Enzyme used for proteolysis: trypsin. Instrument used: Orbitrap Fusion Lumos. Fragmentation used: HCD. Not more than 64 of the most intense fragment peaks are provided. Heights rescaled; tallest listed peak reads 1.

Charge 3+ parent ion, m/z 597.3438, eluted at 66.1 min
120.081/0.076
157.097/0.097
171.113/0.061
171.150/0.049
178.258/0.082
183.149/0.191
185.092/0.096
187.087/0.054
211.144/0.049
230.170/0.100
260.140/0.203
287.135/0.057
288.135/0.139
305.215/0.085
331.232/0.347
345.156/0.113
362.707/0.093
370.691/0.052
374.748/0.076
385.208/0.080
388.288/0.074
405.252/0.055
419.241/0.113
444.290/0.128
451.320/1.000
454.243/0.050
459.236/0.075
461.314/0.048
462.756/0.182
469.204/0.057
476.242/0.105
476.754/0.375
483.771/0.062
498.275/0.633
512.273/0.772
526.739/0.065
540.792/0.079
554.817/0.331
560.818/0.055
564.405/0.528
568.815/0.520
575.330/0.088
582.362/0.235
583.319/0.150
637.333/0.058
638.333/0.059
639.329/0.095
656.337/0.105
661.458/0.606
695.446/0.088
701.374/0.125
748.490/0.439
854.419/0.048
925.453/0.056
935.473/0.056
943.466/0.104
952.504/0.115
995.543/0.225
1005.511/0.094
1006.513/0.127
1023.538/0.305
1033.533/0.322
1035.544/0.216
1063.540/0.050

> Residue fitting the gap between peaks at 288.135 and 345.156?
That is a gap of 57.021, so it matches glycine (G) (residue mass 57.021).

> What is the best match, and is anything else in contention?
TWGLQATNAVSPLK(tmtpro) (prob. 0.99)

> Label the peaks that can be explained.
451.320 [y1] | 564.405 [y2] | 661.458 [y3] | 331.232 [y3++] | 748.490 [y4] | 374.748 [y4++] | 288.135 [b2] | 345.156 [b3] | 943.466 [b9] | 639.329 [b6-H2O] | 854.419 [b8-H2O] | 925.453 [b9-H2O] | 260.140 [a2] | 287.135 [internal ATN] | 305.215 [intact tag]

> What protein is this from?
Ubiquinone biosynthesis monooxygenase COQ6, mitochondrial (Coq6, Q8R1S0), residues 454 to 467.